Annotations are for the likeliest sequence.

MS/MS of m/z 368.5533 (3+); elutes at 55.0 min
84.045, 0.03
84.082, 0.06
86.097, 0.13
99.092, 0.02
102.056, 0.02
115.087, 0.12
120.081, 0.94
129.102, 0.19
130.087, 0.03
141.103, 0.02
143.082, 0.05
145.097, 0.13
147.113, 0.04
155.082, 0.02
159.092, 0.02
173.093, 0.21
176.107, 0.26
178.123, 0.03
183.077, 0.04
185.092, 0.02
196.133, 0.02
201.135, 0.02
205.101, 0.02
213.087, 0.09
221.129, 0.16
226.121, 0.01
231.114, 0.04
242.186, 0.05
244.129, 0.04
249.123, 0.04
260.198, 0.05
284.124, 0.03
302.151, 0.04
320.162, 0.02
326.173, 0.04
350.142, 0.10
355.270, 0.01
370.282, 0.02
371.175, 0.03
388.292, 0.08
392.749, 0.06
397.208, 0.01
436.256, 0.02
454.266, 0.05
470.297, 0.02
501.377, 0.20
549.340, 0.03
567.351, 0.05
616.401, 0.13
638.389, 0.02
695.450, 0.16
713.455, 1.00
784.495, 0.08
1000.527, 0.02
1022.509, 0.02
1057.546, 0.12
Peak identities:
y6+	713.46
immonium F	120.08
TA internal	173.09
y4+	501.38
y1-H2O+	129.10
y6-H2O+	695.45
a2+	221.13
y5+	616.40
TA-CO internal	145.10
immonium L/I	86.10
AA-CO internal	115.09
PD internal	213.09
y7+	784.50
y3+	388.29
immonium K-NH3	84.08
y7++	392.75
PDLK internal	454.27
AA internal	143.08
y2-H2O+	242.19
PDLKL internal	567.35
y2+	260.20
PDL internal	326.17
y1+	147.11
b3-H2O+	302.15
b2-H2O+	231.11
b2+	249.12
TAA internal	244.13
y1-NH3+	130.09
APD internal	284.12
b3+	320.16
PD-CO internal	185.09
TA-H2O internal	155.08
DLKL internal	470.30
y3-H2O+	370.28
LKL internal	355.27
APDL internal	397.21
Likeliest peptide: FTAAPDLKLK (99%)
Mods: none; Calculated mass: 1102.6386 Da; Precursor mass error: -0.5 ppm; Organism: Homo sapiens; Measured neutral mass: 1102.638 Da

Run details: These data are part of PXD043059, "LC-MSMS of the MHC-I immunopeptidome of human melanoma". Sample: Homo sapiens. Sample details: extract: MHC class I immunoprecipitated peptides. Data were acquired on peptides that had not been treated with a protease. Tandem mass spectra were obtained on orbitrap.